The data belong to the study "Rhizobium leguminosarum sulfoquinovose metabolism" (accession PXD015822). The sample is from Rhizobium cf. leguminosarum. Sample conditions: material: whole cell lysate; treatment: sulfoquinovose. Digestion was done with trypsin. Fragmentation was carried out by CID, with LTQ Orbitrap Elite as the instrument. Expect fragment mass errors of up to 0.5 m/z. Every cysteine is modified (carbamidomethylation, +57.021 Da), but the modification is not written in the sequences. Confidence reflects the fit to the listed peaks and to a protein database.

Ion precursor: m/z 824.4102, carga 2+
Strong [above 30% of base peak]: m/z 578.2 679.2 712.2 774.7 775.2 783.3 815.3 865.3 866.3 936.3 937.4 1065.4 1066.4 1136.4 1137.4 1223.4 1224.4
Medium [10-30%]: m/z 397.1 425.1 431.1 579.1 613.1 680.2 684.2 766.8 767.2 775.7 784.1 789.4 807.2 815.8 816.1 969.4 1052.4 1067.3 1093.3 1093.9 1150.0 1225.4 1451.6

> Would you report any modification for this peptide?
No, nothing to report.

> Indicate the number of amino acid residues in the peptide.
15 residues in total.

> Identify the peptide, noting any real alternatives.
VPDLSAEAWTFQGAR
How sure: almost certain

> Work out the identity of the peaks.
397.1 = a4; 425.1 = b4; 431.1 = y4; 578.2 = y5; 579.1 = y5+i; 679.2 = y6; 680.2 = y6+i; 684.2 = a7; 712.2 = b7; 775.2 = y14^2; 783.3 = b8; 784.1 = b8+i; 815.3 = precursor-H2O^2; 865.3 = y7; 866.3 = y7+i; 936.3 = y8; 937.4 = y8+i; 969.4 = b9; 1052.4 = b10-H2O; 1065.4 = y9; 1066.4 = y9+i; 1136.4 = y10; 1137.4 = y10+i; 1223.4 = y11; 1451.6 = y13

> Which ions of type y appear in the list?
y4, y5, y6, y7, y8, y9, y10, y11, y13 and y14.

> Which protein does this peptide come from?
Fis family transcriptional regulator (A4U53_02405, A0A179BSN9, Rhizobium leguminosarum), residues 187 to 201 (other genes whose proteins hold it: 16).

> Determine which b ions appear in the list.
b4, b7, b8 and b9.